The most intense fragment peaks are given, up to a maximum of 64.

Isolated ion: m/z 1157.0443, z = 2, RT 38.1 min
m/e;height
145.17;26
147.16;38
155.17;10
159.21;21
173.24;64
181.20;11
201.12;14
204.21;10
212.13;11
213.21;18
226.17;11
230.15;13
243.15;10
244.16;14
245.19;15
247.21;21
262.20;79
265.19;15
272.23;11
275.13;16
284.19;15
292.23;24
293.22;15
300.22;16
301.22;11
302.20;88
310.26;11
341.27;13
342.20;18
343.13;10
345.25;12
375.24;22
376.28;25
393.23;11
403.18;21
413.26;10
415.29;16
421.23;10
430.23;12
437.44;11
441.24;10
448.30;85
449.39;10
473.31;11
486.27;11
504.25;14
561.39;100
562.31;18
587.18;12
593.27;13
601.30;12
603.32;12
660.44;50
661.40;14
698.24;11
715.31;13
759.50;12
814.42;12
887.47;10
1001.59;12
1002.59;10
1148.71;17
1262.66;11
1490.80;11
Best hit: TAEYQTENNNFNQVVLWDK
Confidence: near certain, 99%
PTMs: none
Formula: C102H149N27O35
Precursor mass error: +1.3 ppm
Cleavages seen: 14 of 18
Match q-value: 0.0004
Source protein: Signal peptidase complex subunit 3 (LOC727074, A0A7M7G8Y9)
Protein's organism: Apis mellifera
Neutral mass: 2312.074 Da
Specificity: one end was not made by the enzyme
Peak identities:
| m/z | ion |
|---|---|
| 145.17 | a2 |
| 147.16 | y1 |
| 155.17 | b2-18 |
| 159.21 | Imm-W |
| 173.24 | b2 |
| 244.16 | y2-18 |
| 245.19 | y2-17 |
| 262.20 | y2 |
| 284.19 | b3-18 |
| 302.20 | b3 |
| 430.23 | y3-18 |
| 448.30 | y3 |
| 449.39 | y3 iso1 |
| 561.39 | y4 |
| 562.31 | y4 iso1 |
| 593.27 | b5 |
| 660.44 | y5 |
| 661.40 | y5 iso1 |
| 759.50 | y6 |
| 887.47 | y7 |
| 1001.59 | y8 |
| 1148.71 | y9 |
| 1262.66 | y10 |
| 1490.80 | y12 |

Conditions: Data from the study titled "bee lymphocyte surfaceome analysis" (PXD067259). Sample: Apis mellifera. Sample details: material: hemocytes; extract: cell-surface tryptic shaving peptides. Protease: trypsin. The mass spectrometer used was Orbitrap Exploris 240, with HCD as the fragmentation method. Fragment tolerance: 0.5 m/z.